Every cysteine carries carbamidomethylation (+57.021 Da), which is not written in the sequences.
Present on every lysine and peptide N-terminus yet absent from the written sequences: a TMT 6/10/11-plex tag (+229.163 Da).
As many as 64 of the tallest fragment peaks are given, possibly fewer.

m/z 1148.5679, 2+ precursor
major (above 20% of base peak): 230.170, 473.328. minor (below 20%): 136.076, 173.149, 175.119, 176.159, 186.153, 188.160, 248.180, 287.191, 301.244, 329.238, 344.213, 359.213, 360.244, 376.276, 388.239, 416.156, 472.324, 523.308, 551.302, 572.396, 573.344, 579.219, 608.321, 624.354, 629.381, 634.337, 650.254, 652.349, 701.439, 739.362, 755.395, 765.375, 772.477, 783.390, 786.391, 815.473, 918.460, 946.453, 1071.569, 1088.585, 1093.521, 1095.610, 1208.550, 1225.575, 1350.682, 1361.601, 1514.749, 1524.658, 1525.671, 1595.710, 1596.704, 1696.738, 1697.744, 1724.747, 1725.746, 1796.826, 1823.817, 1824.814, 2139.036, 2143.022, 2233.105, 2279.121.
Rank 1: GTYTMYFDH[Oxidation]YAEVPK
Confidence: 99%
Lower-ranked matches: nothing close
Mods: oxidation on H9 | Elemental formula: C101[13C]8H156N20[15N]2O30S | Backbone bonds with an ion: 14 of 14 | Residues whose order the peaks leave open: none
Annotation: 376.28: y1+ | 473.33: y2+ | 572.40: y3+ | 701.44: y4+ | 772.48: y5+ | 1088.59: y7+ | 1350.68: y9+ | 287.19: b1+ | 388.24: b2+ | 551.30: b3+ | 652.35: b4+ | 783.39: b5+ | 946.45: b6+ | 1093.52: b7+ | 1208.55: b8+ | 1361.60: b9+ | 1524.66: b10+ | 1595.71: b11+ | 1724.75: b12+ | 1823.82: b13+ | 1071.57: y7-NH3+ | 634.34: b4-H2O+ | 765.38: b5-H2O+ | 360.24: a2+ | 523.31: a3+ | 624.35: a4+ | 755.40: a5+ | 918.46: a6+ | 416.16: internal FDH[Oxidation] | 579.22: internal YFDH[Oxidation] | 136.08: Imm-Y | 230.17: tag ion

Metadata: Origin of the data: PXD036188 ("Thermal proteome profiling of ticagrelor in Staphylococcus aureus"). The sample comes from Staphylococcus aureus. Recorded for this sample: tmt mix: ticagrelor doses and temperatures (2D thermal proteome profiling). The peptides come from proteins digested with trypsin. Analysis was carried out on Q Exactive.